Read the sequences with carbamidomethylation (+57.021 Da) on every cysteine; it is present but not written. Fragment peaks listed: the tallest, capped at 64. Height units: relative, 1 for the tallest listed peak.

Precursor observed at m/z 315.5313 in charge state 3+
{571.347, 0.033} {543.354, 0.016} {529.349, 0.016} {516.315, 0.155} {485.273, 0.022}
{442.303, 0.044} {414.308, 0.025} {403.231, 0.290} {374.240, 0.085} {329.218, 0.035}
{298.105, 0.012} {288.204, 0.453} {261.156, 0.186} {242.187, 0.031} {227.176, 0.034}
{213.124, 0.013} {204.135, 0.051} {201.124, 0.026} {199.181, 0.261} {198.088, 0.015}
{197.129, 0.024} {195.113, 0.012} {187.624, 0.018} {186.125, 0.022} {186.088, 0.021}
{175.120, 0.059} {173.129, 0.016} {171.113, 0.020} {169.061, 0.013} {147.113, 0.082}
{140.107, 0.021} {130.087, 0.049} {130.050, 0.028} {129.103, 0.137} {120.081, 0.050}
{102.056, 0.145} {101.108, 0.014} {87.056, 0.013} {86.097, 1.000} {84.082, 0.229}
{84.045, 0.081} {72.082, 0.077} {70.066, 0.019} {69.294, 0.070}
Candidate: KLSLELGGK (high)
Mods: none | Molecular formula: C42H77N11O13 | Theoretical neutral mass: 943.5702 Da | From protein: 2-aminomuconic semialdehyde dehydrogenase (Aldh8a1, Q8BH00) | Species: Mus musculus | Stretches of unproven order: K1-L2
Identified fragments: immonium L/I = 86.097, immonium K-NH3 = 84.082, y3 = 261.156, immonium E = 102.056, y1-H2O = 129.103, y4 = 374.240, y1 = 147.113, immonium E-H2O = 84.045, y2 = 204.135, y1-NH3 = 130.087, b4 = 442.303, b3 = 329.218, b5 = 571.347, b2 = 242.187, LS internal = 201.124, a4 = 414.308, y2-H2O = 186.125, y5-H2O = 485.273, LG internal = 171.113, y4++ = 187.624, a5 = 543.354, LS-CO internal = 173.129, a1 = 101.108

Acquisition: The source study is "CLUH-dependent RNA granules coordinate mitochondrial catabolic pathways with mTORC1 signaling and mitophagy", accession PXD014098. Species of origin: Mus musculus. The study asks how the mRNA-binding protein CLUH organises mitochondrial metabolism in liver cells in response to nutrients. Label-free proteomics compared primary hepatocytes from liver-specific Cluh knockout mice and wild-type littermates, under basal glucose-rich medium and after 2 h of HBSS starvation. Experimental condition: material: primary hepatocytes; genotype: liver-specific Cluh knockout. Digestion was done with trypsin. Acquired on Q Exactive with HCD.